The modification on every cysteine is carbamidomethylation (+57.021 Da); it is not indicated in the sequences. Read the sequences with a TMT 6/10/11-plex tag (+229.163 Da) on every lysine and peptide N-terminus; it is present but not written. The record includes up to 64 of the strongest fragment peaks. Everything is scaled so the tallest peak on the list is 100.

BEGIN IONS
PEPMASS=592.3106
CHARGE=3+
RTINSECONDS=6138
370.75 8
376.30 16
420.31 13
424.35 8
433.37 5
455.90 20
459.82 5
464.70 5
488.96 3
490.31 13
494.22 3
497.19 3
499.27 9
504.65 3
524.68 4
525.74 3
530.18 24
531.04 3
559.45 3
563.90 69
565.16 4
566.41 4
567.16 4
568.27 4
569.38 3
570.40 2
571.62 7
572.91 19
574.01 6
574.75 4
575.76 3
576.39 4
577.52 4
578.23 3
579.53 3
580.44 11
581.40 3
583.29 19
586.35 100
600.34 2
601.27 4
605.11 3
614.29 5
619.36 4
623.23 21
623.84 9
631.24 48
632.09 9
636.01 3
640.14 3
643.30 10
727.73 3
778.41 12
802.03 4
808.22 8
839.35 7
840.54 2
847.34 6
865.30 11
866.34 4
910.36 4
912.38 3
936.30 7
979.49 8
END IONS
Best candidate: QGDLPVASFTPEER (prob. 0.99)
Modifications: only the fixed ones | Molecular formula: C75[13C]4H124N19[15N]O26 | Share of listed intensity explained: 67% | Cleavages seen: 6 of 13 | Neutral mass: 1773.910 Da | Residues whose order the peaks leave open: Q1-L4, T10-R14
Annotated peaks:
y5	631.24
y6	778.41
y7	865.30
y8	936.30
b4	643.30
b5++	370.75
b6	839.35
b6++	420.31
b7	910.36
b7++	455.90
b8++	499.27
b9++	572.91
b8-H2O	979.49
b8-H2O++	490.31
b9-H2O++	563.90
y4 or b3	530.18
y11++ or b10++	623.23
parent-H2O+++	586.35
y5 13C	632.09
b6 13C	840.54
y7 13C	866.34

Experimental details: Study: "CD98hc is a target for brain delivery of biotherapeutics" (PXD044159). Source organism: Homo sapiens. The sample was digested using trypsin. The spectra come from Orbitrap Fusion, and fragmentation was by CID. The fragment scans are low resolution (about ±0.5 m/z).